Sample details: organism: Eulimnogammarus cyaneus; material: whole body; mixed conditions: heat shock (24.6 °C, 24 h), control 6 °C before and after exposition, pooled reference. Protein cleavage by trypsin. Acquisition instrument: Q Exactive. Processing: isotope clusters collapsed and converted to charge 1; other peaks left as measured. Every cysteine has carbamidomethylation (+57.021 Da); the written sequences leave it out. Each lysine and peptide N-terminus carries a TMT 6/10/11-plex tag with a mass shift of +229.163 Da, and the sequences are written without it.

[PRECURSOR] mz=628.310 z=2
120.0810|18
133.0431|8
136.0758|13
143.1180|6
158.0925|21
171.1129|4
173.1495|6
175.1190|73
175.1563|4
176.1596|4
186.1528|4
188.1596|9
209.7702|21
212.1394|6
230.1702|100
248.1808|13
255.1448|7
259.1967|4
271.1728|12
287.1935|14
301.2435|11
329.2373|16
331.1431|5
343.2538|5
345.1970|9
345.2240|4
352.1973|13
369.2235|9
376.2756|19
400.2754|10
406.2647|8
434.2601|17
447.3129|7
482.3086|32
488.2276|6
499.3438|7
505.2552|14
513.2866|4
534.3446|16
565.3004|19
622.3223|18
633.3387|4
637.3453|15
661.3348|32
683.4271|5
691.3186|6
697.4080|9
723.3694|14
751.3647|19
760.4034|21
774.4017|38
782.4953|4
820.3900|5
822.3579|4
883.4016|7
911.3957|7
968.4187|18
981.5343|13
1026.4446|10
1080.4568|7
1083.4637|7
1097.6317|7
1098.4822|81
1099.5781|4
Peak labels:
mz,ion
175.12,y1
345.22,y3
505.26,y4
691.32,y6
822.36,y7
287.19,b1
434.26,b2
565.30,b3
622.32,b4
751.36,b5
911.40,b6
968.42,b7
158.09,y1-NH3
488.23,y4-NH3
259.20,a1
406.26,a2
723.37,a5
883.40,a6
331.14,int(CGL)
120.08,imm F
133.04,imm C(cam)
230.17,cleaved tag
Match: GFMGECGLR
How sure: 99%
Modifications: only the fixed ones | Chemical formula: C50[13C]4H87N14[15N]O15S2 | Calculated mass: 1254.6052 Da | Intensity explained: 43% | Bond coverage: 8 of 8 | Measured neutral mass: 1254.605 Da | Residues the ladder does not order: none